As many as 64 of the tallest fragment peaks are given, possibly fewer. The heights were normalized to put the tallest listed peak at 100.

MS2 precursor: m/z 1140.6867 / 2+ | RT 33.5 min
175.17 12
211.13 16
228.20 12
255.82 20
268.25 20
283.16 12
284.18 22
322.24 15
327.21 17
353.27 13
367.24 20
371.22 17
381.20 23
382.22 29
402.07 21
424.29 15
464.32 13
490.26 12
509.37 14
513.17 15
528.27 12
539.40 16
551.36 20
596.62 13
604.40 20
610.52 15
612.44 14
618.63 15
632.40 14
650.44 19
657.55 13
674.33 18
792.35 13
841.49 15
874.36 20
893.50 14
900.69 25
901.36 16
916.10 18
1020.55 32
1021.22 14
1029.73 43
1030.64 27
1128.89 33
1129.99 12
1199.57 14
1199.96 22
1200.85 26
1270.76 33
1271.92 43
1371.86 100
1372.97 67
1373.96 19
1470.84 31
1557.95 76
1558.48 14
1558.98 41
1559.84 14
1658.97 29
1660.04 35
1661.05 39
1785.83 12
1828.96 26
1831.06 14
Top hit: IKPLGLTSVTAAVELITKGNVR, probability 99%
Elemental formula: C102H182N28O30
Error: +0.5 ppm
Backbone bonds with an ion: 14 of 21
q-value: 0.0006
Source protein: Small ribosomal subunit protein uS4c (rps4, P48270)
Location: 198-219
Neutral mass: 2279.359 Da
Explained peaks: y1 at 175.17 | y6 at 674.33 | y8 at 900.69 | y9 at 1029.73 | y10 at 1128.89 | y11 at 1199.96 | y12 at 1270.76 | y13 at 1371.86 | y14 at 1470.84 | y15 at 1557.95 | y16 at 1658.97 | y18 at 1828.96 | y20++ at 1020.55 | b5 at 509.37 | y3-NH3 at 371.22 | y6-NH3 at 657.55 | b3-NH3 at 322.24 | b6-H2O at 604.40 | a4 at 424.29 | y9 isotope at 1030.64 | y10 isotope at 1129.99 | y13 isotope at 1372.97 | y16 isotope at 1660.04

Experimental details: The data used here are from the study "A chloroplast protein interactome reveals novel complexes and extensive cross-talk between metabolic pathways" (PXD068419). The origin of the sample is Chlamydomonas reinhardtii. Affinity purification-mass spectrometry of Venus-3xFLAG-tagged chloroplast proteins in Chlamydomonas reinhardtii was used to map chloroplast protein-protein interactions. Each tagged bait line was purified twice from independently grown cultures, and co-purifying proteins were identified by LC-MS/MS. Recorded for this sample: material: cells; genotype: expressing Venus-3xFLAG-tagged chloroplast protein; treatment: anti-FLAG affinity purification; medium: TP medium, air bubbling, 150 umol photons m-2 s-1 light; extract: FLAG pull-down eluate, in-gel tryptic digest. The protease used was trypsin. The instrument in this experiment was Orbitrap Fusion Lumos. MS2 resolution: low (0.5 m/z tolerance).